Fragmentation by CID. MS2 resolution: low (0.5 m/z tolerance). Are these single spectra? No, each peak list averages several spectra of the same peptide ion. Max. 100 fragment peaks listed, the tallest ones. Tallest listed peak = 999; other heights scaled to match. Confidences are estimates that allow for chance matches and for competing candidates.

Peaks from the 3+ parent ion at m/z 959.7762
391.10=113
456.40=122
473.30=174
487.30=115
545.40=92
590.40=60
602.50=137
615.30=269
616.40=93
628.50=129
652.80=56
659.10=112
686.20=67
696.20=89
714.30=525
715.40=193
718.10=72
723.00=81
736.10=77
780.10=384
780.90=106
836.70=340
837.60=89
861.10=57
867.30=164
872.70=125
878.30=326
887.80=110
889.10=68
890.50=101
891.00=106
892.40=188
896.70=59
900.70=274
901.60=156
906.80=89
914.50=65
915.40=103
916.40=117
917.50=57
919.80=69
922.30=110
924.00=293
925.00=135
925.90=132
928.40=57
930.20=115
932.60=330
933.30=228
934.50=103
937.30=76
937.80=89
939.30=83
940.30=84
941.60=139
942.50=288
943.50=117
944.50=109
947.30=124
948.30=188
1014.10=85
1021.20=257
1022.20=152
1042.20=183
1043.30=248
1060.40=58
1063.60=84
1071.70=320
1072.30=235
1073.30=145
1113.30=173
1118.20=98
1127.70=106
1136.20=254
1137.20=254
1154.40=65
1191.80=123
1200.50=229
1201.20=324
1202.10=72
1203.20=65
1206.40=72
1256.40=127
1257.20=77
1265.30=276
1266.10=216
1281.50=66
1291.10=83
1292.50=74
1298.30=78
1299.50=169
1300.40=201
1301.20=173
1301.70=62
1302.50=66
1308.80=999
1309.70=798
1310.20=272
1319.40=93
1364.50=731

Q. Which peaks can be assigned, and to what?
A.
- 545.40: y9++
- 602.50: y10++ +N
- 723.00: y12++ +QL
- 780.10: y13++ +N
- 836.70: y14++ +L
- 900.70: y15++ +Q
- 1021.20: y17++ +LQ
- 1071.70: y18++ +T
- 1136.20: y19++ +E
- 1200.50: y20++ +E
- 1265.30: y21++ +E
- 1308.80: y22++ +S
- 736.10: b6
- 1060.40: b9-H2O
- 1301.70: b11-H2O
- 1302.50: b11-NH3

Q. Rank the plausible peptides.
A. NFSEEETLQQLNQLNSC[Carbamidomethyl]HQEAVMK
Confidence: 99%